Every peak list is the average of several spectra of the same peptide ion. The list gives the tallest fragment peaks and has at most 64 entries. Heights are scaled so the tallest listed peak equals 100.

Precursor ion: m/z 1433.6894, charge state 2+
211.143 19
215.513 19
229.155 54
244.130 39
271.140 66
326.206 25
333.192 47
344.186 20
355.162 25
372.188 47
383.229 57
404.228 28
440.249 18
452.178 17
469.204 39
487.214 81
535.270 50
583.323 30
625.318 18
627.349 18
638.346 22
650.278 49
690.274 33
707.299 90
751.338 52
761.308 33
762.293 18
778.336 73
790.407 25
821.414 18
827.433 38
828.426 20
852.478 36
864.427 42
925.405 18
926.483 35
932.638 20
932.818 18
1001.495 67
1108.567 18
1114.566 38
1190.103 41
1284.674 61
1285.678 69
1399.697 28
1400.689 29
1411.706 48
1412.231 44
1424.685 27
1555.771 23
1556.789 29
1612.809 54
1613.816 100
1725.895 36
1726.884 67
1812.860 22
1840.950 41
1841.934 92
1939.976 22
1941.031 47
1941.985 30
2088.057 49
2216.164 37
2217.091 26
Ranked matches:
  NLTDY[Nitro]GAFVDLGGVDGLLHITDMAWK (confidence 99%)
Mods: nitration on Y5; Elemental formula: C128H192N32O41S; Monoisotopic mass: 2865.3643 Da; Explained intensity: 38%; Bonds covered: 15 of 25; From protein: Small ribosomal subunit protein bS1 (rpsA, P0AG67); Residues: 201-226; Organism: Escherichia coli; Order taken from the database: N1-F8, G13-V14, G16-L17, W25-K26
Assigned peaks:
211.143 19 ?
215.513 19 ?
229.155 54 ?
244.130 39 ?
271.140 66 ?
326.206 25 ?
333.192 47 y2+
344.186 20 ?
355.162 25 ?
372.188 47 ?
383.229 57 ?
404.228 28 y3+
440.249 18 ?
452.178 17 ?
469.204 39 ?
487.214 81 ?
535.270 50 y4+
583.323 30 ?
625.318 18 ?
627.349 18 ?
638.346 22 ?
650.278 49 ?
690.274 33 ?
707.299 90 ?
751.338 52 y6+
761.308 33 ?
762.293 18 b7-H2O+
778.336 73 ?
790.407 25 ?
821.414 18 ?
827.433 38 ?
828.426 20 ?
852.478 36 ?
864.427 42 y7+
925.405 18 ?
926.483 35 ?
932.638 20 ?
932.818 18 ?
1001.495 67 y8+
1108.567 18 ?
1114.566 38 y9+
1190.103 41 ?
1284.674 61 y11+
1285.678 69 y11+ 13C
1399.697 28 y12+
1400.689 29 y12+ 13C
1411.706 48 ?
1412.231 44 ?
1424.685 27 precursor-H2O++
1555.771 23 y14+
1556.789 29 y14+ 13C
1612.809 54 y15+
1613.816 100 y15+ 13C
1725.895 36 y16+
1726.884 67 y16+ 13C
1812.860 22 ?
1840.950 41 y17+
1841.934 92 ?
1939.976 22 y18+
1941.031 47 ?
1941.985 30 ?
2088.057 49 ?
2216.164 37 ?
2217.091 26 b21+

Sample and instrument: Organism: Escherichia coli. Spectra were acquired by HCD fragmentation.